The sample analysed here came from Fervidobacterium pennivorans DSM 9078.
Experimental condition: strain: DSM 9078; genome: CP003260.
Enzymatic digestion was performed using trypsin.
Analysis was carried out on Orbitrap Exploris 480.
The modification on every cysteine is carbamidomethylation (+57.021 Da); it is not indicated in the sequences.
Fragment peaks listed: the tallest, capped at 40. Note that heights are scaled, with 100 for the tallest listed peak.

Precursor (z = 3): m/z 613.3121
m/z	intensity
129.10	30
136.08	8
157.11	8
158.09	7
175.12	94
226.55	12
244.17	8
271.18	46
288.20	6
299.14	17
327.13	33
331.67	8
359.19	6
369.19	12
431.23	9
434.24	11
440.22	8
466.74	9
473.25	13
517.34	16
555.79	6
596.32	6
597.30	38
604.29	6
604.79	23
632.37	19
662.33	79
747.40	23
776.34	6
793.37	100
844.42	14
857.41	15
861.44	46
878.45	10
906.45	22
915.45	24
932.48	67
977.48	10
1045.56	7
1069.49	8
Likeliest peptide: QRYVDMIANDDTIKR
Confidence in the match: confident, 99%
Share of listed intensity explained: 66%
Residues whose order the peaks leave open: Q1-D5, T12-K14
Peak annotations:
793.37 b6
175.12 y1
662.33 b5
932.48 y8
861.44 y7
915.45 y8-NH3
747.40 y6
906.45 b7
632.37 y5
517.34 y4
844.42 y7-NH3
878.45 a7
977.48 b8
431.23 y7^2+
466.74 y8^2+
157.11 y1-H2O
331.67 b5^2+
136.08 Y immonium
158.09 y1-NH3
1045.56 y9
776.34 b6-NH3